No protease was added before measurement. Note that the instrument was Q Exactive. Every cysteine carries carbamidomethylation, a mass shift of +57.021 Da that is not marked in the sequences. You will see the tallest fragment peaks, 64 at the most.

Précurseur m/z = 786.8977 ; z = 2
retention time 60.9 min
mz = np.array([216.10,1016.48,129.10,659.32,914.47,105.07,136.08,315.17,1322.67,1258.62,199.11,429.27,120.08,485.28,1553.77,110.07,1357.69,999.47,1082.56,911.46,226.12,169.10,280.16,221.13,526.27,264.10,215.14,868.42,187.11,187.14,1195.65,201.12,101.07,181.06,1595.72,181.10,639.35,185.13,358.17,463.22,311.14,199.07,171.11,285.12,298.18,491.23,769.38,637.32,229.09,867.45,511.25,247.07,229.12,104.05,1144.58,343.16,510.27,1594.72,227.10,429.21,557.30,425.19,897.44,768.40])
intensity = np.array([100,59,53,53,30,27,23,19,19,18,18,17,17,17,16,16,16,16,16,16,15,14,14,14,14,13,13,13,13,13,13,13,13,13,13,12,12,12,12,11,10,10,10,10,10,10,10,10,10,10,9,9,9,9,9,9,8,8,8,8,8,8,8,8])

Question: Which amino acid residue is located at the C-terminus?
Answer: Methionine (M)

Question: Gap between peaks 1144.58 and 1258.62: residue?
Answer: The residue mass of asparagine (N) is 114.04, which matches the gap of 114.04.

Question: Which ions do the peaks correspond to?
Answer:
264.10: y2 +NM
491.23: y5 +LGG
659.32: y7 +PA
1016.48: y10 +PPY
1144.58: y11 +K
1258.62: y12 +N
1357.69: y13 +V
216.10: b2 +SQ
315.17: b3 +V
429.21: b4 +N
557.30: b5 +K
914.47: b8 +PPY
1082.56: b10 +PA
1195.65: b11 +L
247.07: y2-NH3
199.07: b2-NH3
637.32: b6-NH3
897.44: b8-NH3
169.10: internal-PA
171.11: internal-LG
185.13: internal-AL
229.09: internal-GGN
358.17: internal-PPY
510.27: internal-PALGGN
526.27: internal-PPYPA
639.35: internal-PPYPAL
104.05: imm(M)
136.08: imm(Y)

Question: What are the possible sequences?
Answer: {"SQVNKPPYPALGGNM": "99%"}

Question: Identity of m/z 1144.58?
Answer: That's y11 at m/z 1144.58, in other words the last 11 residues (KPPYPALGGNM), charge 1+.

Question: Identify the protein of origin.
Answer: Plastin-1 (Pls1, Q3V0K9), residues 442 to 456.